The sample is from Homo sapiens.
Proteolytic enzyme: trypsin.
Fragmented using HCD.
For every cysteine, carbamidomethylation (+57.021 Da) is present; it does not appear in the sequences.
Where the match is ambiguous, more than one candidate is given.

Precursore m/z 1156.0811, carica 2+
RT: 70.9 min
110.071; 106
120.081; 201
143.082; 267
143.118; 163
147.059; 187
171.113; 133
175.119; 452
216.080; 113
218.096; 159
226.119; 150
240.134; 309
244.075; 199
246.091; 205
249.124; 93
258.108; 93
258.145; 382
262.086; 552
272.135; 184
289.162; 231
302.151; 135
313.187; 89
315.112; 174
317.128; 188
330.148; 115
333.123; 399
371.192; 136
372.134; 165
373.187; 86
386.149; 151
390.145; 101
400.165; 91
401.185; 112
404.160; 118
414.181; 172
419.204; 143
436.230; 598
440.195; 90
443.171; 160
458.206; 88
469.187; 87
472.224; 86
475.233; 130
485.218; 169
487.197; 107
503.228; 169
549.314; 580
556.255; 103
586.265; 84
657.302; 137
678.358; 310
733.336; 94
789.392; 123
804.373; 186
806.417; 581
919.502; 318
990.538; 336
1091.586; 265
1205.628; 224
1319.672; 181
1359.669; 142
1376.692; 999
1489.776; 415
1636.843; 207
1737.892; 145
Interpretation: (+43.01)-GLSMAATFIGNNTAIQEIFNR 99%
PTMs: carbamylation on the N-terminus; Mass error: +2.2 ppm; Matched intensity: 63%; Protein: Tubulin beta-1 chain (TUBB1, Q9H4B7); Residues: 360-380; Precursor neutral mass: 2310.148 Da
Marked peaks:
* 120.081 = imm(F)
* 143.082 = internal AA
* 143.118 = internal IG-CO
* 171.113 = internal IG
* 175.119 = y1
* 249.124 = internal TF
* 258.108 = internal QE
* 272.135 = y2-NH3
* 289.162 = y2
* 313.187 = internal AIQ
* 371.192 = internal IQE
* 414.181 = b4-H2O
* 419.204 = y3-NH3
* 436.230 = y3
* 475.233 = a5
* 485.218 = b5-H2O
* 503.228 = b5
* 549.314 = y4
* 556.255 = b6-H2O
* 657.302 = b7-H2O
* 678.358 = y5
* 789.392 = y6-NH3
* 804.373 = b8-H2O
* 806.417 = y6
* 919.502 = y7
* 990.538 = y8
* 1091.586 = y9
* 1205.628 = y10
* 1319.672 = y11
* 1359.669 = y12-NH3
* 1376.692 = y12
* 1489.776 = y13
* 1636.843 = y14
* 1737.892 = y15